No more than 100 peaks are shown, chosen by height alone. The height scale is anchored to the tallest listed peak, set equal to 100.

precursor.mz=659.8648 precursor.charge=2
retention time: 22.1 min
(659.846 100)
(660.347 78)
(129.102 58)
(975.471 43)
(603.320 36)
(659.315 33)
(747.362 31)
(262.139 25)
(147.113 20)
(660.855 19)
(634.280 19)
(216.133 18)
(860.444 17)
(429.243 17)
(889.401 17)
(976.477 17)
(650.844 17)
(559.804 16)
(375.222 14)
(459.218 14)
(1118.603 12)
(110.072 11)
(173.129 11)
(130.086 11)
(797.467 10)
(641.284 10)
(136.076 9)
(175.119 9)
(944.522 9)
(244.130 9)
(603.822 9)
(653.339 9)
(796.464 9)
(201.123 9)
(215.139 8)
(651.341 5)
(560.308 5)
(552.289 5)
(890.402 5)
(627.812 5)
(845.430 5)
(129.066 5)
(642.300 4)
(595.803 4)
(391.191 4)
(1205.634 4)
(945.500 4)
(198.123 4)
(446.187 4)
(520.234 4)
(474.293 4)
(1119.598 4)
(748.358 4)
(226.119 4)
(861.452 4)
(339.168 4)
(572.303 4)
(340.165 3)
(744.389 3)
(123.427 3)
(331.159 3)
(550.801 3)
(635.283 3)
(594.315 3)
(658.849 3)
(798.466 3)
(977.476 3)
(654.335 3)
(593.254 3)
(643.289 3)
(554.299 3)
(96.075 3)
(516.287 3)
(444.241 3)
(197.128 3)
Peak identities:
  129.10 y1-H2O
  603.32 y11²⁺
  262.14 y2
  147.11 y1
  559.80 y10²⁺
  375.22 y3
  459.22 int. SDKQ
  1118.60 y10
  173.13 a2
  130.09 y1-NH3
  244.13 y2-H2O
  603.82 y11²⁺ 13C
  201.12 b2
  560.31 y10²⁺ 13C
  845.43 b8
  1205.63 y11
  474.29 y4
  1119.60 y10 13C
  331.16 int. SDK
  550.80 y10-H2O²⁺
  594.32 y11-H2O²⁺
  516.29 y9²⁺
Sequence: ISSSDKQVVLDK
Estimated confidence: 0.99
PTMs: none
Theoretical neutral mass: 1317.7140 Da
Precursor mass error: +0.8 ppm
Matched intensity: 31%
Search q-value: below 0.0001
From protein: Heat shock 70 kDa protein cognate 4 (100114493, A0A7M6UWG2)
Species: Nasonia vitripennis
Order taken from the database: S4-V8

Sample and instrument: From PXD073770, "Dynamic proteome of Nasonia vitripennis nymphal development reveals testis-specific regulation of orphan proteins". The sample was obtained from Nasonia vitripennis. Enzyme used for proteolysis: trypsin. Instrument for these spectra: Q Exactive HF.